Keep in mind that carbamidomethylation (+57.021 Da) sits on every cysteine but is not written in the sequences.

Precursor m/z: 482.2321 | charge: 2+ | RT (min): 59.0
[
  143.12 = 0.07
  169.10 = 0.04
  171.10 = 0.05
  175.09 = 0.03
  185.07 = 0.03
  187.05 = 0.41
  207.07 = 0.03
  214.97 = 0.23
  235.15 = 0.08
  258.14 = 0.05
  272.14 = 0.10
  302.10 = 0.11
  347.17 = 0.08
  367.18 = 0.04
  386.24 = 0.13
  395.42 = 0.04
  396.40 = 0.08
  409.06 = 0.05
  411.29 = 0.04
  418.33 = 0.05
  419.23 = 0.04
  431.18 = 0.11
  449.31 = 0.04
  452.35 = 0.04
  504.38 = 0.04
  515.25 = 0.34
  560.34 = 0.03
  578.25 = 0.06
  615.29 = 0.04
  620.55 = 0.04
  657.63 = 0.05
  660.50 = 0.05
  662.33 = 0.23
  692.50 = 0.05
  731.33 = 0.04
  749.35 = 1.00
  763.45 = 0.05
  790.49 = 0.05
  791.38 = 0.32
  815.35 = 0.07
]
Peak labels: y6 at 749.35, a2 at 187.05, y4 at 515.25, b2 at 214.97, y5 at 662.33, y3 at 386.24, b4-H2O at 431.18, b3 at 302.10, y2 at 272.14, b5 at 578.25, y4++ at 258.14, b4 at 449.31, y6-H2O at 731.33, y1 at 175.09, b5-H2O at 560.34
Proposed peptide: DVSFENPR (very strong)
Theoretical neutral mass: 962.4458 Da | Bonds covered: 6 of 7 | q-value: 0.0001 | Neutral mass: 962.450 Da

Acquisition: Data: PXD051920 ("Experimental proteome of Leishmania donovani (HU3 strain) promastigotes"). Sample from Leishmania donovani. Sample details: strain: HU3; material: promastigote cells; time: mid-logarithmic growth phase; medium: RPMI with 10% fetal bovine serum and hemin. The protease here was trypsin. Mass spectrometer: LTQ Orbitrap Velos. Fragments were measured at unit resolution, so match them within 0.5 m/z.